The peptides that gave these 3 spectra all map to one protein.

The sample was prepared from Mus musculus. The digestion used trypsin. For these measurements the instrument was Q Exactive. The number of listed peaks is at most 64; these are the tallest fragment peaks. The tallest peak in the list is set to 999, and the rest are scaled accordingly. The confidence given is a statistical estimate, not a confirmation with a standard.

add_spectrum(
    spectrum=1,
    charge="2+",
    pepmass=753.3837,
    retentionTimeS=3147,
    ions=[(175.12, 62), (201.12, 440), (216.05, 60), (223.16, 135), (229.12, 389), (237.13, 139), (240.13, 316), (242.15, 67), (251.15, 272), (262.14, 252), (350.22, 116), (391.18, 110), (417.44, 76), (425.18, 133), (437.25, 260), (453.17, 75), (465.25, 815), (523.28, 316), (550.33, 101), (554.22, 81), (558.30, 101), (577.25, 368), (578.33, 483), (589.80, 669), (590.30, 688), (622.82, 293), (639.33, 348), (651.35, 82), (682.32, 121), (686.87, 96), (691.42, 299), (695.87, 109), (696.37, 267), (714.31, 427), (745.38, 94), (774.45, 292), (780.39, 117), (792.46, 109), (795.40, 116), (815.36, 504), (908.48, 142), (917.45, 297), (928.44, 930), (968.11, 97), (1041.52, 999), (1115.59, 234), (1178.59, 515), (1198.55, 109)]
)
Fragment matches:
* 1041.52 = y(9)
* 928.44 = y(8)
* 465.25 = b(4)
* 590.30 = y(10)(2+) isotope
* 589.80 = y(10)(2+)
* 1178.59 = y(10)
* 815.36 = y(7)
* 578.33 = b(5)
* 201.12 = a(2)
* 714.31 = y(6)
* 229.12 = b(2)
* 577.25 = y(5)
* 639.33 = y(11)(2+)
* 691.42 = b(6)
* 622.82 = b(11)(2+)
* 774.45 = b(7)-H2O
* 251.15 = internal HI
* 437.25 = a(4)
* 262.14 = y(2)
* 1115.59 = b(10)
* 237.13 = internal VH
* 223.16 = internal HI-CO
* 425.18 = internal THGE
* 350.22 = internal LVH
* 391.18 = y(3)
* 695.87 = y(12)(2+)
* 792.46 = b(7)
* 550.33 = a(5)
* 558.30 = b(10)(2+)
* 686.87 = b(12)(2+)
* 453.17 = internal HGEE
Proposed sequence: N[+0.9840]LVHIITHGEEKD - 98%

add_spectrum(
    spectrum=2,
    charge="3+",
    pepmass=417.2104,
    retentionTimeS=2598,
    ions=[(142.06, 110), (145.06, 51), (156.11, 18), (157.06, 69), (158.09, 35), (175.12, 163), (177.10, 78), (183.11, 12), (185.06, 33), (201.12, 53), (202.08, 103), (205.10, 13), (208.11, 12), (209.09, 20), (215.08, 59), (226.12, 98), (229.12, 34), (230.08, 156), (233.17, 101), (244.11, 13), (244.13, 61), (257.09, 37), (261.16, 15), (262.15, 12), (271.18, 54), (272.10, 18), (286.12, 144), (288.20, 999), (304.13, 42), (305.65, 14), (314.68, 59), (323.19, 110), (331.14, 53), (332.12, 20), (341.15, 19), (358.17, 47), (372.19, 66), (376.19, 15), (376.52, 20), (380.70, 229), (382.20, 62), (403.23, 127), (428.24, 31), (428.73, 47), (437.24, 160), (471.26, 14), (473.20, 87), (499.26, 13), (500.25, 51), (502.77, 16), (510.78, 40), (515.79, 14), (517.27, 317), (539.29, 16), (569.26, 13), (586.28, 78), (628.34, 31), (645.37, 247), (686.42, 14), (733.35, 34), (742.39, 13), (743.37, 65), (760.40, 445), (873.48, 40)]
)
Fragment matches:
* 288.20 = y(2)
* 760.40 = y(6)
* 517.27 = y(4)
* 645.37 = y(5)
* 380.70 = y(6)(2+)
* 175.12 = y(1)
* 437.24 = y(7)(2+)
* 230.08 = b(2)
* 403.23 = y(3)
* 323.19 = y(5)(2+)
* 202.08 = a(2)
* 233.17 = internal FI-CO
* 473.20 = b(8)-NH3(2+)
* 177.10 = internal GF-CO
* 372.19 = y(6)-NH3(2+)
* 743.37 = y(6)-NH3
* 244.13 = internal DK
* 314.68 = y(5)-NH3(2+)
* 271.18 = y(2)-NH3
* 201.12 = internal ID-CO
* 145.06 = a(1)
* 500.25 = y(4)-NH3
* 428.73 = y(7)-NH3(2+)
* 358.17 = b(6)-H2O(2+)
* 510.78 = y(8)(2+)
* 873.48 = y(7)
* 158.09 = y(1)-NH3
* 733.35 = b(6)
* 229.12 = internal ID
* 428.24 = y(7)-H2O(2+)
* 628.34 = y(5)-NH3
* 539.29 = y(9)(2+)
* 261.16 = internal FI
* 471.26 = internal IDKN
* 205.10 = internal GF
* 499.26 = y(4)-H2O
* 742.39 = y(6)-H2O
Proposed sequence: [+57.0215]-DGFIDKNDLR - 85%

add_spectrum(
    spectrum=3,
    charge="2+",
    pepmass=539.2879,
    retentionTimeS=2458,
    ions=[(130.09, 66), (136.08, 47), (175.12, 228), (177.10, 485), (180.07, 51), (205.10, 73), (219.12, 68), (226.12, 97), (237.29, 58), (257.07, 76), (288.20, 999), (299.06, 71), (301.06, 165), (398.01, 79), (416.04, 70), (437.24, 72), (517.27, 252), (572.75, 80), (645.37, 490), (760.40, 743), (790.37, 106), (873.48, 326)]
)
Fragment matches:
* 288.20 = y(2)
* 760.40 = y(6)
* 645.37 = y(5)
* 177.10 = a(2)
* 873.48 = y(7)
* 517.27 = y(4)
* 175.12 = y(1)
* 790.37 = b(7)
* 205.10 = b(2)
* 437.24 = y(7)(2+)
Proposed sequence: GFIDKNDLR - 99%

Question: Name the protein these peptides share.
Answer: Myosin regulatory light chain 2, ventricular/cardiac muscle isoform (Myl2, P51667).

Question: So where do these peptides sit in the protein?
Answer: DGFIDKNDLR (41-50), GFIDKNDLR (42-50), NLVHIITHGEEKD (154-166).

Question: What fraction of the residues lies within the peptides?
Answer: The sequence coverage is 23 of 166 residues, equal to 14%.